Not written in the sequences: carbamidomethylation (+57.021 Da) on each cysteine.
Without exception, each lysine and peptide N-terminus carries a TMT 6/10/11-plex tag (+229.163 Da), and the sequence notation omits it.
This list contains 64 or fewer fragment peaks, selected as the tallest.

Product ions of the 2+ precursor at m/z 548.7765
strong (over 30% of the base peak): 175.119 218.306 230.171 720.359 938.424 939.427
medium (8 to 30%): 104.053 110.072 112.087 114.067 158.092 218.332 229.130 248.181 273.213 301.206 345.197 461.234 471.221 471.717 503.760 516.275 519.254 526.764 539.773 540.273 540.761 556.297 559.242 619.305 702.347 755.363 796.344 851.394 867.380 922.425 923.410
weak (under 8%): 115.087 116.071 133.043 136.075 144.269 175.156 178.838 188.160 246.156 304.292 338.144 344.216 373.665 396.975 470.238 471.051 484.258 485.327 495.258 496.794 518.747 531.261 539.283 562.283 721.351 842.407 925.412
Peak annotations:
175.12 y1
230.17 cleaved tag
720.36 b5
851.39 b6
229.13 y2-NH3
922.43 b7
104.05 M immonium
158.09 y1-NH3
112.09 R-NH3 immonium
301.21 b1
796.34 y7
540.27 prec-H2O(2+) iso1
539.77 prec-H2O(2+)
619.31 b4
702.35 b5-H2O
461.23 b2
273.21 a1
133.04 C(cam) immonium
246.16 y2
562.28 b3
Likeliest peptide: ACTGTMAR, 99%
Mods: only the fixed ones; Calculated monoisotopic mass: 1095.5368 Da; Explained intensity: 46%; Bond coverage: 7 of 7; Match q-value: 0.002; Protein match: UMP-CMP kinase 2, mitochondrial (Cmpk2, D3ZC63); Residues: 26-33; Taxon: Rattus norvegicus; Observed mass: 1095.538 Da; Residues whose order the peaks leave open: none

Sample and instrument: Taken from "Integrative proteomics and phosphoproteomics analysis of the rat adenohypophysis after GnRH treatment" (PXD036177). Origin (species): Rattus norvegicus. enzyme=trypsin. The peptide ions were fragmented by HCD; the mass spectrometer was Q Exactive HF.